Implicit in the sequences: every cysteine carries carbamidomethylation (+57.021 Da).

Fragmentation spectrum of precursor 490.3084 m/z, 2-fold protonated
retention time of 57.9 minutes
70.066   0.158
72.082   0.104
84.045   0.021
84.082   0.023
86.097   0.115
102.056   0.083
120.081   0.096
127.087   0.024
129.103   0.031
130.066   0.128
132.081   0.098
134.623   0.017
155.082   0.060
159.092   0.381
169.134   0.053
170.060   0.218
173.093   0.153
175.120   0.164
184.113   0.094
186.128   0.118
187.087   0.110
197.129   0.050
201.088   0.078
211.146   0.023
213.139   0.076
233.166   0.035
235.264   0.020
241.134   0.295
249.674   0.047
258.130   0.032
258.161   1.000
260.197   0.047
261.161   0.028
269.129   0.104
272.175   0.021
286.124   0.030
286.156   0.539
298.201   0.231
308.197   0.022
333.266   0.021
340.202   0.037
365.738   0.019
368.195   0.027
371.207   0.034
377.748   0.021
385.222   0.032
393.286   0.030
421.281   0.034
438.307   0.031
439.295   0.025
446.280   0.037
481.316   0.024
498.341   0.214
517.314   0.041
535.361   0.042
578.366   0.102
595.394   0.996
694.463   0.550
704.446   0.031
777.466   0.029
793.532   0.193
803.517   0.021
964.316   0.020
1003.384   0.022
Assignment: WVVPPLLR (prob. 99%)
Calculated mass: 978.6015 Da
Share of listed intensity explained: 67%
Cleavages seen: 5 of 7
Neutral mass: 978.602 Da
Order taken from the database: P5-L7
Assignments: imm. P 70.07, imm. V 72.08, imm. L/I 86.10, imm. W 159.09, VP-CO internal 169.13, y1 175.12, VP internal 197.13, PL internal 211.15, y4++ 249.67, a2 258.16, b2 286.16, y5++ 298.20, PPL internal 308.20, b3 385.22, PPLL internal 421.28, y4-NH3 481.32, y4 498.34, y5-NH3 578.37, y5 595.39, y6 694.46, y7 793.53

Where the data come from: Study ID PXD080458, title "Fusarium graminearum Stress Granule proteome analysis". Sampled organism(s): Fusarium graminearum. The sample: extract: stress granule-enriched fraction. Peptides were produced with trypsin as the protease. Instrument: Q Exactive.